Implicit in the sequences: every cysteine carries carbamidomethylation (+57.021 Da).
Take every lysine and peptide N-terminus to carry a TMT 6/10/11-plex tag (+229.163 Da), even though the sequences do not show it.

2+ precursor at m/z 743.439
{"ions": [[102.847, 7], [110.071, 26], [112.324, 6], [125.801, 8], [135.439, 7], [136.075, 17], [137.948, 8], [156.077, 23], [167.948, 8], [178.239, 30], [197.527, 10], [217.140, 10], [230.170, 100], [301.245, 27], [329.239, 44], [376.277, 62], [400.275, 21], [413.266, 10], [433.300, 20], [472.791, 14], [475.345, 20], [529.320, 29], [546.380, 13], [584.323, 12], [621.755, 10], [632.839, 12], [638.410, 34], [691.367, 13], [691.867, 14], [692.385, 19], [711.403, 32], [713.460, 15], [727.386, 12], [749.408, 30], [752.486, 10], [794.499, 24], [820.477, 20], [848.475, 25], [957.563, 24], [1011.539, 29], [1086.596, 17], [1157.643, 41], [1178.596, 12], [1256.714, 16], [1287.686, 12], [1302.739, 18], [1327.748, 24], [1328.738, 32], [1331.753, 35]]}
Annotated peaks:
y1 +K 376.277
y2 +V 475.345
y3 +Y 638.410
y5 +GV 794.499
y6 +Y 957.563
y8 +AE 1157.643
b1 +V 329.239
b2 +A 400.275
b3 +E 529.320
b4 +Y 692.385
b5 +G 749.408
b6 +V 848.475
b7 +Y 1011.539
a1 301.245
a6 820.477
immonium Y 136.075
intact tag 230.170
Shortlist:
- VAEYGVYVK (prob. 99%)
Modifications: only the fixed ones
Theoretical neutral mass: 1484.8645 Da
Matched intensity: 53%
Order not shown by the fragments: none

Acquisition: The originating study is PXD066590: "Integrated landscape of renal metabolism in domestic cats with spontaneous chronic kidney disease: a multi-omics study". The material is from Felis catus. Cleavage enzyme: trypsin. Instrument used: Orbitrap Fusion Lumos.